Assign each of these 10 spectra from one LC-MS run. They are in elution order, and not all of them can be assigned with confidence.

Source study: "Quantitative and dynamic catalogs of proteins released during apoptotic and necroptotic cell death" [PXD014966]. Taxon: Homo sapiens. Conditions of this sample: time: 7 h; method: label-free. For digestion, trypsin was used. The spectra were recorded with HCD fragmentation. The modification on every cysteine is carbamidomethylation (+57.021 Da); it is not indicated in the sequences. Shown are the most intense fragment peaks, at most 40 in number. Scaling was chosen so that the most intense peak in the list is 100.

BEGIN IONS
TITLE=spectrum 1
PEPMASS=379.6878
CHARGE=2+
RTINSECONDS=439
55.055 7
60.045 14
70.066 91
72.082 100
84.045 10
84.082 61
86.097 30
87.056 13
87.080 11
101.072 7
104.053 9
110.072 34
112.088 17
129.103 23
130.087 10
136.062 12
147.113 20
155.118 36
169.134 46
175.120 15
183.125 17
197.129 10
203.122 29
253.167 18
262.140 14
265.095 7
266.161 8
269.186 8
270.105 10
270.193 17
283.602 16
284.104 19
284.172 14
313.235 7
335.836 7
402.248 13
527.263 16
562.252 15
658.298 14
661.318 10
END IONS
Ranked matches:
1. PVNGEDK - 50%
Peak assignments:
Imm-V: 72.082
Imm-P: 70.066
Imm-K-NH3: 84.082
a2: 169.134
y1-H2O: 129.103
y1: 147.113
y5: 562.252
y2: 262.140
Imm-N: 87.056
b2: 197.129
y1-NH3: 130.087
y6: 661.318
Imm-E-H2O: 84.045

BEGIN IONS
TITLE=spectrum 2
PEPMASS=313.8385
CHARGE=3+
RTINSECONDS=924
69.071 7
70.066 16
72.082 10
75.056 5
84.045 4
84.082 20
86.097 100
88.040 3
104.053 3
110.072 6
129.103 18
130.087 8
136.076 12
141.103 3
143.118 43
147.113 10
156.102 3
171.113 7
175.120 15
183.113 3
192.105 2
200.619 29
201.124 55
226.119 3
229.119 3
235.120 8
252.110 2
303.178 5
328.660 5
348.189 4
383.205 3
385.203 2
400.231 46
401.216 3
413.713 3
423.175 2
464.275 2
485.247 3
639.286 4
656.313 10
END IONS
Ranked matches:
1. IGIGNHNSK - 95%
Formula: C39H66N14O13
Mass error: +0.3 ppm
Explained intensity: 50%
Protein: RNA polymerase-associated protein RTF1 homolog (RTF1, Q92541)
Residues: 389-397
Stretches of unproven order: G4-N5, N7-S8
Peak assignments:
Imm-L/I: 86.097
a2: 143.118
Imm-K-NH3: 84.082
y1-H2O: 129.103
y1: 147.113
y6: 656.313
y1-NH3: 130.087
b2: 171.113
Imm-H: 110.072
y6++: 328.660
y6-NH3: 639.286
y3: 348.189
y4: 485.247
y8++: 413.713
internal GNHN: 423.175
internal NH: 252.110
y7++: 385.203

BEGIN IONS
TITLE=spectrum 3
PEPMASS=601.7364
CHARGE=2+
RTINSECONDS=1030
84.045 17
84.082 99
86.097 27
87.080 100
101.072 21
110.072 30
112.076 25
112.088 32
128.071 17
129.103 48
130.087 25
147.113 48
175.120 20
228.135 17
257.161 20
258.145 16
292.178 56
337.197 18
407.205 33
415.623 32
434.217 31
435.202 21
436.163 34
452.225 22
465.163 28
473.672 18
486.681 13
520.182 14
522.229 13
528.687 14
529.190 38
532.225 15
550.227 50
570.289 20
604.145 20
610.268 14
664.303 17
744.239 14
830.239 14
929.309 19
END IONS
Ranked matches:
1. RYDDPEVQK with an iron(III) ion in place of three protons (+52.911 Da); the site is not settled - 40%
Peak assignments:
Imm-K-NH3: 84.082
a2: 292.178
b4: 550.227
y1-H2O: 129.103
y1: 147.113
a3: 407.205
Imm-R-NH3: 112.088
y1-NH3: 130.087
b3: 435.202
Imm-Q: 101.072
y2-H2O: 257.161
Imm-Q-NH3: 84.045
y2-NH3: 258.145
b4-H2O: 532.225
b8++: 528.687
a4: 522.229

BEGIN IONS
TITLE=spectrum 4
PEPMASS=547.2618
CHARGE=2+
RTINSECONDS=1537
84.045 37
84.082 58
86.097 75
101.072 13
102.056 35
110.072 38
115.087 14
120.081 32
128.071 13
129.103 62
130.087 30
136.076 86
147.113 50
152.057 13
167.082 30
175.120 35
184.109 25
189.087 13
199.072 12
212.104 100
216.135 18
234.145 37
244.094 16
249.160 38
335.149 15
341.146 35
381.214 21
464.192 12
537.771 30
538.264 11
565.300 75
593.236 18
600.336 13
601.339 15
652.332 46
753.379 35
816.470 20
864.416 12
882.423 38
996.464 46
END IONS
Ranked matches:
1. PNETSPSFSK - 99%
Formula: C47H72N12O18
Mass error: +0.3 ppm
Explained intensity: 62%
Protein: Ataxin-2 (ATXN2, Q99700)
Residues: 768-777
Stretches of unproven order: P6-S7
Peak assignments:
b2: 212.104
y5: 565.300
y1-H2O: 129.103
Imm-K-NH3: 84.082
y1: 147.113
y9: 996.464
y6: 652.332
y8: 882.423
y2: 234.145
Imm-E-H2O: 84.045
y7: 753.379
Imm-E: 102.056
b3: 341.146
Imm-F: 120.081
y1-NH3: 130.087
a2: 184.109
y3: 381.214
y2-H2O: 216.135
internal NE: 244.094
internal TS: 189.087
y8-H2O: 864.416

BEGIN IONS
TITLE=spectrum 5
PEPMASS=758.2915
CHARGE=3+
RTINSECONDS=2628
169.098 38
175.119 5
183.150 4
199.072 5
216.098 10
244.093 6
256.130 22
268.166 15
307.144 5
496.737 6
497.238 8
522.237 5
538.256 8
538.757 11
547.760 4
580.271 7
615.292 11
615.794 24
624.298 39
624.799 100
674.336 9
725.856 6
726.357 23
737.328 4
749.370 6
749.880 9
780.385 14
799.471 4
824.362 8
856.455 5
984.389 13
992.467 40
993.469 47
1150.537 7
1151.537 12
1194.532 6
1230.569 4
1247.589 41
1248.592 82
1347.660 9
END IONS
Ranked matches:
1. NEPEVEAEQPLCSSQSQCK with an iron(III) ion in place of three protons (+52.911 Da); the site is not settled - 40%
Peak assignments:
y8: 984.389
a2: 216.098
y7: 824.362
y10: 1194.532
b2: 244.093
y2: 307.144
y4: 522.237
y6: 737.328

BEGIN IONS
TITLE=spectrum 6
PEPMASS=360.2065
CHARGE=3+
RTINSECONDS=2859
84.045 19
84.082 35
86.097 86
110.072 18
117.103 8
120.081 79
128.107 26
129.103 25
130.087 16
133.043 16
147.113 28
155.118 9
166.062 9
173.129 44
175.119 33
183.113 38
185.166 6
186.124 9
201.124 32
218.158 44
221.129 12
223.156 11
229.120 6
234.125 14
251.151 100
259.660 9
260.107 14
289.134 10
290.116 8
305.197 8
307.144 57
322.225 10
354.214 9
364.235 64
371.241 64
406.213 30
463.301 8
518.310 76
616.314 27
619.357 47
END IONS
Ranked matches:
1. LHIVQ(-17.03)VVCK - 70%
Peak assignments:
b2: 251.151
Imm-L/I: 86.097
b3: 364.235
y2: 307.144
Imm-K-NH3: 84.082
y3: 406.213
y1: 147.113
y5: 616.314
y1-H2O: 129.103
Imm-H: 110.072
y1-NH3: 130.087
Imm-C(cam): 133.043
a2: 223.156
y2-H2O: 289.134
b4: 463.301
y2-NH3: 290.116

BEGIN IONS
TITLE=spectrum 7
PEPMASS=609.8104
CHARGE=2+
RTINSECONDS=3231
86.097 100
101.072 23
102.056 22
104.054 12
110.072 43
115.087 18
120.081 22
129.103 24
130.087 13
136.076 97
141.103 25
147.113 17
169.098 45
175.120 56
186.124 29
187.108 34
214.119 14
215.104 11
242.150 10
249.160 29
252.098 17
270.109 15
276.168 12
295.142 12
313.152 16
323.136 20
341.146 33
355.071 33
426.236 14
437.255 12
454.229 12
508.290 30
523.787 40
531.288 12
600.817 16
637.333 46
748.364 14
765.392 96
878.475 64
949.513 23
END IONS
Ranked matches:
1. N(+0.98)GPALQEAYVR - 99%
Formula: C53H83N15O18
Mass error: +1.8 ppm
Explained intensity: 70%
Protein: Drebrin-like protein (DBNL, Q9UJU6)
Residues: 8-18
Stretches of unproven order: N1-G2, Y9-V10
Peak assignments:
Imm-L/I: 86.097
Imm-Y: 136.076
y6: 765.392
y7: 878.475
y1: 175.120
y5: 637.333
internal PA: 169.098
y9++: 523.787
b4: 341.146
y4: 508.290
internal PA-CO: 141.103
Imm-Q: 101.072
y8: 949.513
Imm-E: 102.056
b4-H2O: 323.136
b3-H2O: 252.098
a4: 313.152
b3: 270.109
y6-NH3: 748.364
a5: 426.236
b5: 454.229
y3: 437.255
internal LQ: 242.150

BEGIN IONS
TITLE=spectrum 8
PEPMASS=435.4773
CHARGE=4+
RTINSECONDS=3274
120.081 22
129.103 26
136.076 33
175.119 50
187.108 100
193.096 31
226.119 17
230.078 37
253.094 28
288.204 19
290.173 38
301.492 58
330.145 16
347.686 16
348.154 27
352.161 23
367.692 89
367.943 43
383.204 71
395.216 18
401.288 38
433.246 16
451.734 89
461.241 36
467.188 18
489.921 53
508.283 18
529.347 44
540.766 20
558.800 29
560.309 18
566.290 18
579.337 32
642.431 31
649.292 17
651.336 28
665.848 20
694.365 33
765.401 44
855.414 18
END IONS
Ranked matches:
1. PSYLVVPQTGFHHEK - 80%
Peak assignments:
b4: 461.241
Imm-Y: 136.076
b3: 348.154
y1-H2O: 129.103
Imm-F: 120.081
y9++: 540.766
b5: 560.309
y7: 855.414
a4: 433.246
b3-H2O: 330.145

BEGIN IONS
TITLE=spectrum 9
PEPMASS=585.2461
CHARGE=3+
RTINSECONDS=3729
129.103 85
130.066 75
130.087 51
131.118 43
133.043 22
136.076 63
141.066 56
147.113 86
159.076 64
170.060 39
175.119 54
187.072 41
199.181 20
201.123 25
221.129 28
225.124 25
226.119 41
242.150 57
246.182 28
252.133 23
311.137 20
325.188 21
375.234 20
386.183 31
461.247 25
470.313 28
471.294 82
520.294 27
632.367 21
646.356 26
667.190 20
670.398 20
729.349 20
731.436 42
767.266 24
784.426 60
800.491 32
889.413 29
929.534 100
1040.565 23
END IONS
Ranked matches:
1. GENLEAVVCEEPQVK and an iron(III) ion in place of three protons (+52.911 Da), position not fixed by the fragments - 40%
Peak assignments:
y1: 147.113
y1-H2O: 129.103
y4: 471.294
a2: 159.076
y1-NH3: 130.087
b2: 187.072
y7: 889.413
y2: 246.182
Imm-C(cam): 133.043
internal PQV: 325.188
b6: 667.190

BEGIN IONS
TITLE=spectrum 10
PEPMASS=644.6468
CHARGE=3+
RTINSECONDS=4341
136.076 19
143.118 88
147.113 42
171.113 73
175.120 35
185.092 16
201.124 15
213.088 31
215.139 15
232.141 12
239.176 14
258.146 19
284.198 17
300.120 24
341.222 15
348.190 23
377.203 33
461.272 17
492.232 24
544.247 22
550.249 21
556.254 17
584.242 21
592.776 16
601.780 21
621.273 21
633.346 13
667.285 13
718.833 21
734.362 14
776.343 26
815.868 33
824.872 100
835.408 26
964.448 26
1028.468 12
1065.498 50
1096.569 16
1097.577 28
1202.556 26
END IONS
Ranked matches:
1. GLLPDSFHTETLEDTEK - 99%
Formula: C84H130N20O32
Mass error: +1.3 ppm
Explained intensity: 73%
Protein: Isoform 3 of Ligand-dependent corepressor (LCOR, Q96JN0-3)
Residues: 869-885
Stretches of unproven order: G1-L2, S6-F7, T15-E16
Peak assignments:
y14++: 824.872
a2: 143.118
b2: 171.113
y9: 1065.498
y1: 147.113
y14-H2O++: 815.868
y3: 377.203
internal PD: 213.088
y10: 1202.556
y8: 964.448
y7: 835.408
y13++: 776.343
internal PDS: 300.120
y4: 492.232
y14+++: 550.249
y5: 621.273
y12++: 718.833
y10++: 601.780
y2-H2O: 258.146
b3: 284.198
internal PD-CO: 185.092
y10-H2O++: 592.776
internal TL: 215.139
y6: 734.362